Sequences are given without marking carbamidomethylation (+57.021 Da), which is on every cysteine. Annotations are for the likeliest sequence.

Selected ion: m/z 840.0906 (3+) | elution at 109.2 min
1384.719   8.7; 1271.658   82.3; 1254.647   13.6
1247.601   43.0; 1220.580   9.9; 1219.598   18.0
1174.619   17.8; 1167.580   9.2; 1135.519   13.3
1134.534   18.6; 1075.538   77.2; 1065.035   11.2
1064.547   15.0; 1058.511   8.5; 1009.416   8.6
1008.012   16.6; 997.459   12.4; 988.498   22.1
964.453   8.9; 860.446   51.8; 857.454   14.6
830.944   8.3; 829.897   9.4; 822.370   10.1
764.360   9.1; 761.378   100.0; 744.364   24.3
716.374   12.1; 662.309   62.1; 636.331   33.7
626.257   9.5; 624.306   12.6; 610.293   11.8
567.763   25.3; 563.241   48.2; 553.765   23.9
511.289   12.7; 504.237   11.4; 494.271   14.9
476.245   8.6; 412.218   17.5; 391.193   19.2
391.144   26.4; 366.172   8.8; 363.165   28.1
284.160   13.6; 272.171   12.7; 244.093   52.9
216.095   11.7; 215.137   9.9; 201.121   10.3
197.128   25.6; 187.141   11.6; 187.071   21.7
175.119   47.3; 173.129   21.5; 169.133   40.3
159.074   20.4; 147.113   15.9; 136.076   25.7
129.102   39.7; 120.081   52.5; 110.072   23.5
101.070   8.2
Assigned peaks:
101.070 immonium Q
110.072 immonium H
120.081 immonium F
136.076 immonium Y
159.074 a2
169.133 int. PV-CO
173.129 int. LS-CO
175.119 y1
187.071 b2
197.128 int. PV
201.121 int. LS
216.095 a3
244.093 b3
284.160 int. PVS
391.193 y3
412.218 int. PVSQ
494.271 int. KDHL
511.289 int. PVSQV
563.241 y5
567.763 b10^2+
624.306 b11^2+
636.331 y12^2+
662.309 y6
761.378 y7
860.446 y8
988.498 y9
997.459 b9
1008.012 y18^2+
1058.511 y10-NH3
1064.547 b20^2+
1075.538 y10
1247.601 b11
1271.658 y12
Suggested sequence: DAGFLSYKDHLPVSQVVVGDTDR (0.99)
Formula: C111H172N30O37 | Monoisotopic mass: 2517.2500 Da | Mass error: +0.0 ppm | Share of listed intensity explained: 70% | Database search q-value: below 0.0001 | Taxon: Mus musculus | Order not shown by the fragments: D1-A2, F4-L5, S6-D9, P12-V13, G19-D20, T21-D22

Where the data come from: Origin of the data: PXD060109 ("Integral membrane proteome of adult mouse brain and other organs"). Species sampled: Mus musculus. Conditions of this sample: genotype: wild type; material: forebrain; extract: integral membrane fraction (carbonate-extracted); time: adult. The peptides result from digestion with trypsin.